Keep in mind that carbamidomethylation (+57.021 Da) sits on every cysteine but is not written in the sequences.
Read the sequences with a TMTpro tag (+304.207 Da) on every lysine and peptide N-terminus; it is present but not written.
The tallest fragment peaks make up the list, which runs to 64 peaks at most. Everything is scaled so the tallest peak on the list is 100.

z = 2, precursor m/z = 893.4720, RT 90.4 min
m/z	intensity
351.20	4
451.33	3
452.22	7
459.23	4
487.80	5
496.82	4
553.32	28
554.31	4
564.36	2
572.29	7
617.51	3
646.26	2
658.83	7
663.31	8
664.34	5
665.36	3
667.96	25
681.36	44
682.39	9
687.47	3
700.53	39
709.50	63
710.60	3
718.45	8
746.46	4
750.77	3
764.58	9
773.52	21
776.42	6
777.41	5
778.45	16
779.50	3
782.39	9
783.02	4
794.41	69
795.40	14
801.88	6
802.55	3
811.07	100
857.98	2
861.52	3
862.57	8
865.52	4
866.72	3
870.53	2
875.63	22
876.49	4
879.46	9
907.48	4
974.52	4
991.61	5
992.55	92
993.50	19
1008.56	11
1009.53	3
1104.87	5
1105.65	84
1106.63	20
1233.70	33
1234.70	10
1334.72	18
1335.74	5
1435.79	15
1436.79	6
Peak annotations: 351.20 -> y_3; 452.22 -> y_4; 553.32 -> y_5; 554.31 -> y_5 isotope; 663.31 -> y_6-H2O; 665.36 -> b_3; 681.36 -> y_6; 682.39 -> y_6 isotope; 776.42 -> y_7-H2O; 778.45 -> b_4; 779.50 -> b_4 isotope; 794.41 -> y_7; 795.40 -> y_7 isotope; 861.52 -> b_5-H2O; 862.57 -> b_5-NH3; 879.46 -> b_5; 907.48 -> y_8; 974.52 -> b_6-H2O; 991.61 -> y_9-NH3; 992.55 -> b_6; 993.50 -> b_6 isotope; 1008.56 -> y_9; 1009.53 -> y_9 isotope; 1105.65 -> b_7; 1106.63 -> b_7 isotope; 1233.70 -> b_8; 1234.70 -> b_8 isotope; 1334.72 -> b_9; 1335.74 -> b_9 isotope; 1435.79 -> b_10; 1436.79 -> b_10 isotope
Leading candidate: MNDLTIIQTTQGF
Reliability: 0.99
Mods: only the fixed ones
Formula: C72[13C]7H129N17[15N]2O25S
Calculated mass: 1784.9303 Da
Precursor mass error: -0.5 ppm
Matched intensity: 59%
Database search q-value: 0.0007
Protein: Phosphopentomutase (PGM2, Q96G03)
Position in protein: 73-85
Taxon: Homo sapiens
Observed mass: 1784.929 Da

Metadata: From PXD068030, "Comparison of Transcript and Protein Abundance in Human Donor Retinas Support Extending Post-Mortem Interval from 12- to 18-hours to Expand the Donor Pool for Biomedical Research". Origin (species): Homo sapiens. Recorded for this sample: material: retina (macular punch inferior to fovea); mixed in multiplex: post-mortem interval 12 h and 18 h, 7 donors; fraction: high pH fraction 26% acetonitrile. Protease used: trypsin. Instrument: Orbitrap Eclipse (fragmentation by CID). Fragments were measured at unit resolution, so match them within 0.5 m/z.